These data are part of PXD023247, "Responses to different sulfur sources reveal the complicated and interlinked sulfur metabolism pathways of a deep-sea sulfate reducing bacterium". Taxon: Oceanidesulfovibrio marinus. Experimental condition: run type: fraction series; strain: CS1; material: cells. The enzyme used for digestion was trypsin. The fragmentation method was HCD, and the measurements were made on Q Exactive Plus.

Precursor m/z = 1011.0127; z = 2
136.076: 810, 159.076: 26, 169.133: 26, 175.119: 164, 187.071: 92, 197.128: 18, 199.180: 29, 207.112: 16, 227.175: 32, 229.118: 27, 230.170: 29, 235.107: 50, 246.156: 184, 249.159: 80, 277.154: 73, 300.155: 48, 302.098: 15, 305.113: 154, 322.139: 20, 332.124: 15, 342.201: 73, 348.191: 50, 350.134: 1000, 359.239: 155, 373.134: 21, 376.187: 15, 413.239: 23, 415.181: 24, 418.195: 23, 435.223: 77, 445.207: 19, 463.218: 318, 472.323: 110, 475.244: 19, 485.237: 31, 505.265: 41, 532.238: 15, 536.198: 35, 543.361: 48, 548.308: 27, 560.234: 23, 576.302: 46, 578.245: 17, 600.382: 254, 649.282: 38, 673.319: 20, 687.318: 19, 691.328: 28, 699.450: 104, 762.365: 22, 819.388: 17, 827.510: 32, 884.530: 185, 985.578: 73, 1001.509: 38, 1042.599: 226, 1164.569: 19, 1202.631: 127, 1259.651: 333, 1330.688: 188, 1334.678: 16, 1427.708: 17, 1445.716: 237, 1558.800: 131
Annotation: y1 = 175.119; y2 = 246.156; y3 = 359.239; y4 = 472.323; y5 = 543.361; y6 = 600.382; y7 = 699.450; y8 = 827.510; y9 = 884.530; y10 = 985.578; y11 = 1042.599; y12 = 1202.631; y13 = 1259.651; y14 = 1330.688; y15 = 1445.716; y16 = 1558.800; b2 = 187.071; b3 = 350.134; b4 = 463.218; b5 = 576.302; b6 = 691.328; b7 = 762.365; b8 = 819.388; y15-H2O = 1427.708; b3-H2O = 332.124; b4-H2O = 445.207; b6-H2O = 673.319; a2 = 159.076; a3 = 322.139; a4 = 435.223; a5 = 548.308; int(IL-CO) = 199.180; int(AY-CO) = 207.112; int(IL) = 227.175; int(LD) = 229.118; int(AY) = 235.107; int(YI-CO) = 249.159; int(YI) = 277.154; int(LDA) = 300.155; int(ILD) = 342.201; int(AYI) = 348.191; int(ILDA) = 413.239; int(YILD) = 505.265; imm(Y) = 136.076
Putative peptide: DAYILDAGC[+57.0215]GTGQVGALLAR 99%
Calculated monoisotopic mass: 2020.0048 Da
Precursor mass error: +3.0 ppm
Intensity explained: 90%
Cleavages seen: 18 of 19
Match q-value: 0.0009
Taxon: Oceanidesulfovibrio marinus
Observed mass: 2020.011 Da